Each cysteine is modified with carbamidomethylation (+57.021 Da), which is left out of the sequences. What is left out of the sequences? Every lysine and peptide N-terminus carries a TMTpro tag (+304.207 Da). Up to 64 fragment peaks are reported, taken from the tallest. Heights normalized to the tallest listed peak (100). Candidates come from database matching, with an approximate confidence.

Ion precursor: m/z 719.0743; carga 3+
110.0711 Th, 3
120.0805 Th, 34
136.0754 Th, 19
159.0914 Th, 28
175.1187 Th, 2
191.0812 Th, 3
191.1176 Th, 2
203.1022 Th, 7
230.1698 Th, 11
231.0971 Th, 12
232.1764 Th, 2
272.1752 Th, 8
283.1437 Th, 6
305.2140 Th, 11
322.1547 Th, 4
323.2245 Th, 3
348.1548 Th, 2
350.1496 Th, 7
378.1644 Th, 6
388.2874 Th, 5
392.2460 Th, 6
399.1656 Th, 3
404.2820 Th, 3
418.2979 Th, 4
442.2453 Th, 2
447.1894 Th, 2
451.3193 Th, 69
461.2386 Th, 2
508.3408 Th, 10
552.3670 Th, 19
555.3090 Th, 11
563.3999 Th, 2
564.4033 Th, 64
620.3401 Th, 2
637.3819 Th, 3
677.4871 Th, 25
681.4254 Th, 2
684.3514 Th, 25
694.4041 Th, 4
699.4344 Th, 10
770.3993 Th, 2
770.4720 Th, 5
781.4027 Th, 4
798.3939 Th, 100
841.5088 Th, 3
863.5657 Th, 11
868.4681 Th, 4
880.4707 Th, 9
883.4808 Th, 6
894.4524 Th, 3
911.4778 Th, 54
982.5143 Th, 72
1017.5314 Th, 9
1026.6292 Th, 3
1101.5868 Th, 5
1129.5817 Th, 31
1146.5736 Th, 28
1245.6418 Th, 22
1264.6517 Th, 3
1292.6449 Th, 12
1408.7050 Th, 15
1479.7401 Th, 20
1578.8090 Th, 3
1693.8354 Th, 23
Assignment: SYENLAFYWILK (0.99)
Bonds covered: 11 of 11
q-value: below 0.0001
From protein: Retinoid-inducible serine carboxypeptidase (Scpep1, Q920A5)
Protein positions: 417-428
Measured neutral mass: 2154.201 Da
Fragment matches:
* 451.3193 = y1+
* 564.4033 = y2+
* 677.4871 = y3+
* 863.5657 = y4+
* 1026.6292 = y5+
* 392.2460 = b1+
* 555.3090 = b2+
* 684.3514 = b3+
* 798.3939 = b4+
* 911.4778 = b5+
* 982.5143 = b6+
* 1129.5817 = b7+
* 1292.6449 = b8+
* 894.4524 = b5-NH3+
* 770.3993 = a4+
* 883.4808 = a5+
* 1101.5868 = a7+
* 1264.6517 = a8+
* 322.1547 = int(YW-CO)
* 350.1496 = int(YW)
* 120.0805 = imm F
* 136.0754 = imm Y
* 159.0914 = imm W
* 305.2140 = intact tag

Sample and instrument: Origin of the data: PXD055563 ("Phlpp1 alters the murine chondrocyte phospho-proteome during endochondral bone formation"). Taxon: Mus musculus. Sample conditions: material: chondrocytes; extract: total protein (unenriched); fraction: 09. The digesting enzyme was trypsin. Spectrometer: Orbitrap Fusion Lumos.